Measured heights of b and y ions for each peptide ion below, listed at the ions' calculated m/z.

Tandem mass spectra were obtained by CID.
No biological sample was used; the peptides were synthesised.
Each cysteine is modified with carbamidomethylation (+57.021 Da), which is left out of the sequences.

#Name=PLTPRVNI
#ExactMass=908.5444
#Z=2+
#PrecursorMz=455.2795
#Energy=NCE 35
699.415 100.0 y6
598.367 53.0 y5
211.144 42.0 b2
312.192 25.0 b3
389.732 14.0 b7^2
812.499 7.0 y7
350.211 5.0 y6^2
778.457 3.0 b7
332.711 2.0 b6^2
664.414 2.0 b6
409.245 1.0 b4

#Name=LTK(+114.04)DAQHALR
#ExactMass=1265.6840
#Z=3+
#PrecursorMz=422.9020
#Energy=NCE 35
526.783 100.0 y8^2
577.307 78.0 y9^2
348.201 33.0 y6^2
405.714 32.0 y7^2
496.299 20.0 y4
359.240 17.0 y3
248.653 13.0 y4^2
215.139 8.0 b2
572.304 8.0 b4
288.203 6.0 y2
454.733 5.0 b7^2
175.119 4.0 y1
490.251 4.0 b8^2
546.793 4.0 b9^2
386.203 3.0 b6^2
457.277 3.0 b3
695.395 3.0 y6
322.174 2.0 b5^2
771.400 2.0 b6
810.422 2.0 y7
624.358 1.0 y5

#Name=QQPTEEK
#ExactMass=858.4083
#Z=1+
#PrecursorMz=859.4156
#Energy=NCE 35
603.298 100.0 y5
713.310 23.0 b6
276.155 5.0 y2
584.267 5.0 b5
257.124 2.0 b2
731.357 2.0 y6
405.198 1.0 y3

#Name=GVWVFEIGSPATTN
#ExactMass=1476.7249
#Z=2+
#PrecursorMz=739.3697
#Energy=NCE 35
831.440 100.0 b7
647.299 89.0 y7
760.384 89.0 y8
718.356 87.0 b6
889.426 52.0 y9
1036.495 39.0 y10
503.246 38.0 y5
975.493 32.0 b9
589.313 29.0 b5
590.278 24.0 y6
888.461 21.0 b8
442.245 19.0 b4
1143.583 16.0 b11
343.176 9.0 b3
1244.631 6.0 b12
1345.679 6.0 b13
335.156 5.0 y3
1135.563 4.0 y11
234.108 1.0 y2

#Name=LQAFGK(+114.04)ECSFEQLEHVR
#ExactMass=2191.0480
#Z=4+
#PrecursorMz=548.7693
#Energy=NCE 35
650.976 100.0 y15^3
627.297 19.0 y14^3
540.289 11.0 y4
242.150 7.0 b2
717.328 7.0 y11^2
572.791 6.0 y9^2
653.373 6.0 y5
529.275 5.0 y8^2
652.806 5.0 y10^2
578.274 4.0 y13^3
693.662 4.0 y16^3
866.907 4.0 y13^2
313.187 3.0 b3
411.246 2.0 y3
435.540 2.0 y10^3
524.748 2.0 b8^2
559.267 2.0 y12^3
391.219 1.0 y6^2
455.741 1.0 y7^2
460.255 1.0 b4
478.554 1.0 y11^3
517.277 1.0 b5

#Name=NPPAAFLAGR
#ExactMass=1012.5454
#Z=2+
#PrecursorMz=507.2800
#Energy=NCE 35
401.732 100.0 y8^2
450.259 74.0 y9^2
802.457 73.0 y8
563.330 15.0 y5
212.103 12.0 b2
634.367 10.0 y6
232.140 9.0 y2
303.178 9.0 y3
416.262 9.0 y4
705.404 7.0 y7
451.230 5.0 b5
380.193 4.0 b4
309.156 3.0 b3
711.382 3.0 b7
782.420 3.0 b8
598.298 2.0 b6
175.119 1.0 y1
839.441 1.0 b9

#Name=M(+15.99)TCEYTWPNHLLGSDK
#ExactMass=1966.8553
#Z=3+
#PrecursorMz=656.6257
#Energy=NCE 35
860.393 100.0 y14^2
490.762 90.5 y9^2
715.857 50.0 y12^2
583.801 40.5 y10^2
634.325 29.8 y11^2
780.378 29.8 y13^2
980.516 27.4 y9
910.917 23.8 y15^2
632.361 11.9 y6
781.842 10.7 b12^2
519.277 9.5 y5
249.090 6.0 b2
406.193 6.0 y4
769.420 6.0 y7
802.275 6.0 b6
883.463 6.0 y8
1166.595 6.0 y10
409.121 4.8 b3
538.164 4.8 b4
701.227 4.8 b5
385.214 3.6 y7^2
442.235 3.6 y8^2
988.354 3.6 b7
725.300 2.4 b11^2
853.869 2.4 b14^2
1085.407 2.4 b8
262.140 1.2 y2
349.172 1.2 y3
668.758 1.2 b10^2
1267.643 1.2 y11

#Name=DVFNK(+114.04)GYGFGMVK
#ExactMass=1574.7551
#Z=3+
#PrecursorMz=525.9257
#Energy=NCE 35
681.337 100.0 y11^2
638.333 28.0 y6
469.722 17.0 b7^2
607.803 16.0 y10^2
215.103 13.0 b2
434.243 10.0 y4
581.312 9.0 y5
401.202 7.0 y7^2
498.233 7.0 b8^2
801.396 7.0 y7
550.781 6.0 y9^2
388.190 5.0 b6^2
715.332 4.0 b12^2
775.373 4.0 b6
858.418 4.0 y8
362.171 3.0 b3
571.767 3.0 b9^2
319.670 2.0 y6^2
359.680 2.0 b5^2
429.713 2.0 y8^2
476.214 2.0 b4
600.278 2.0 b10^2
665.798 2.0 b11^2
718.352 2.0 b5
938.437 2.0 b7
246.181 1.0 y2
291.159 1.0 y5^2
730.871 1.0 y12^2